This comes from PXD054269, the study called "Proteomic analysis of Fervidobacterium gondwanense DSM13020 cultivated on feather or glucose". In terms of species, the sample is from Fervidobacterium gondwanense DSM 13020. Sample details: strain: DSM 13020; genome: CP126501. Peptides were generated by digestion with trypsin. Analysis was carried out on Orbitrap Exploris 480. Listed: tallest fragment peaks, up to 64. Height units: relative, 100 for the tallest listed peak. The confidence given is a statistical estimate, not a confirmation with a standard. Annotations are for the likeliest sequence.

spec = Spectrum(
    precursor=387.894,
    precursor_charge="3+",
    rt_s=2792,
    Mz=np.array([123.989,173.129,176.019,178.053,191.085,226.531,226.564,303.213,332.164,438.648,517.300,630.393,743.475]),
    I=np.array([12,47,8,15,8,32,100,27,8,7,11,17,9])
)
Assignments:
303.21: y2+
517.30: y4+
630.39: y5+
743.48: y6+
173.13: a2+
332.16: internal-M(+15.99)AI
Best match: TVM(+15.99)AILVDKR, 90%
Elemental formula: C50H92N14O15S
Share of listed intensity explained: 40%
Bonds covered: 4 of 9
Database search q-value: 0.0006
From protein: Iron-only hydrogenase system regulator (SAMN02745226_00758, A0A1M7SCU5)
Protein positions: 9-18
Taxon: Fervidobacterium gondwanense
Observed mass: 1160.660 Da
Order not shown by the fragments: T1-A4, V7-D8, K9-R10